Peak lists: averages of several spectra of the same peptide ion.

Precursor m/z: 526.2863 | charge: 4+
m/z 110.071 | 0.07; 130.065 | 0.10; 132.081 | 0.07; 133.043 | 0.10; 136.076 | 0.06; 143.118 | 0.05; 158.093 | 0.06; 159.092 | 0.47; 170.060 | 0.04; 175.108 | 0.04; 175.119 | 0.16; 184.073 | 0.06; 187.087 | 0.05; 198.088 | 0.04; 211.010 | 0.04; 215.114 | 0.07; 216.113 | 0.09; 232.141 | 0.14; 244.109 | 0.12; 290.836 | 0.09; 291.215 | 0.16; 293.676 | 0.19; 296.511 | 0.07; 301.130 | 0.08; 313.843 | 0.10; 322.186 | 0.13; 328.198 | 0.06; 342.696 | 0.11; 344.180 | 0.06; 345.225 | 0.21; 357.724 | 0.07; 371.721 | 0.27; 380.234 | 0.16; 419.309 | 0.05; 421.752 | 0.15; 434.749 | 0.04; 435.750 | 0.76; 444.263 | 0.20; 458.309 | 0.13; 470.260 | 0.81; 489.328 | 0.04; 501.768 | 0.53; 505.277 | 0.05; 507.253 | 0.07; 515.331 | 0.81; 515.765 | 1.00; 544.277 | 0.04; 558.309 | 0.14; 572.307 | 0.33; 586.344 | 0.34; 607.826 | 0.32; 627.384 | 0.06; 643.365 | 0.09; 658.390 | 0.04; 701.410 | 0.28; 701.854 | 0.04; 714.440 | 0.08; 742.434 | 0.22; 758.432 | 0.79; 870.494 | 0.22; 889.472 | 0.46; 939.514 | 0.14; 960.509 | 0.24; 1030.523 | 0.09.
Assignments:
y1 +R: 175.119
y2 +G: 232.141
y3 +L: 345.225
y4 +L: 458.309
y5 +G: 515.331
y6 +W: 701.410
y7 +G: 758.432
y8 +M: 889.472
y9 +A: 960.509
y1-17: 158.093
y2-17: 215.114
y3-17: 328.198
y6-17^2: 342.696
internal GWG: 301.130
imm. C(cam): 133.043
imm. W: 159.092
Candidates, best first:
  (+144.10)-RLGNGVQC(+57.02)LAMGWGLLGR	99%
Explained intensity: 34%
Residues whose order the peaks leave open: R1-L9

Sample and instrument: Biological source: Plasmodium falciparum. Fragmentation type: HCD.